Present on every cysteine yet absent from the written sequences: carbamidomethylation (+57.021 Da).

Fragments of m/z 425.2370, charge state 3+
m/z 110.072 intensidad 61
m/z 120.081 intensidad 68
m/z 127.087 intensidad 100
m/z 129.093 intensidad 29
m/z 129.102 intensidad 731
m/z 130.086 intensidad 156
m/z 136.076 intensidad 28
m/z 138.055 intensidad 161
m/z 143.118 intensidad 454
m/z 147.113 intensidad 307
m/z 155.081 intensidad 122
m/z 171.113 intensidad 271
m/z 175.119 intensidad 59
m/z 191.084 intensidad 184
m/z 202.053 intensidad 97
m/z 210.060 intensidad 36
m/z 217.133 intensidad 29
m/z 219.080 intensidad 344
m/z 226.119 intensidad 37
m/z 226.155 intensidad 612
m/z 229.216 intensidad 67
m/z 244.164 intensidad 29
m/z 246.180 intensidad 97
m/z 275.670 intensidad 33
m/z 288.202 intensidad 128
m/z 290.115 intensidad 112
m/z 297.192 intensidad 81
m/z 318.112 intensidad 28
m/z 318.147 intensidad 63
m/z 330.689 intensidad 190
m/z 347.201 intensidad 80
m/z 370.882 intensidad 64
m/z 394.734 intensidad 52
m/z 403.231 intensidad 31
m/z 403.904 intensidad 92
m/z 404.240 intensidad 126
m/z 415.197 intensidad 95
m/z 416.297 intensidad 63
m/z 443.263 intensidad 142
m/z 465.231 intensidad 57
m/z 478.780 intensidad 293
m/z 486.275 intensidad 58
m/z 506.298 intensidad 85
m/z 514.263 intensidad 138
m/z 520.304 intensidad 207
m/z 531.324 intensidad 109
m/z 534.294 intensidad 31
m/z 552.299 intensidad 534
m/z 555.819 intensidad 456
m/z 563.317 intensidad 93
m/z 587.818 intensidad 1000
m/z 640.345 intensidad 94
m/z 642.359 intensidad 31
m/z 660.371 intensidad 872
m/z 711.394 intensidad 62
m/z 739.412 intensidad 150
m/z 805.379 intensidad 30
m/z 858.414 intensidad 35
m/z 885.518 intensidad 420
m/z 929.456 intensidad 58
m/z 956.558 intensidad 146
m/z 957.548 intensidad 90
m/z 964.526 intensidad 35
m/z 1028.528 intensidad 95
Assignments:
y1	147.113
y2	246.180
y4	506.298
y5	563.317
y6	660.371
y6 2+	330.689
y7 2+	394.734
y8	885.518
y8 2+	443.263
y9	956.558
y9 2+	478.780
y10 2+	552.299
y11 2+	587.818
b2	171.113
b3	318.147
b10	1028.528
y1-H2O	129.102
y1-NH3	130.086
y11-CH4SO 2+	555.819
b10-CH4SO	964.526
a2	143.118
parent-CH4SO 3+	403.904
internal PG-CO	127.087
internal PG	155.081
internal AM[Oxidation]-CO	191.084
internal AM[Oxidation]	219.080
internal PK	226.155
internal AM[Oxidation]A	290.115
internal APK	297.192
internal PGPY	415.197
internal PGPYV	514.263
internal PKPGPY	640.345
imm. Y	136.076
parent-CH4SO 3+ isotope	404.240
Proposed sequence: VAM[Oxidation]APKPGPYVK
Probability correct: 99%
Matched intensity: 81%; Backbone bonds with an ion: 10 of 11; Protein's organism: Homo sapiens; Residues whose order the peaks leave open: P9-Y10

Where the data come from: Material from Homo sapiens was analysed. Peptides were fragmented with HCD.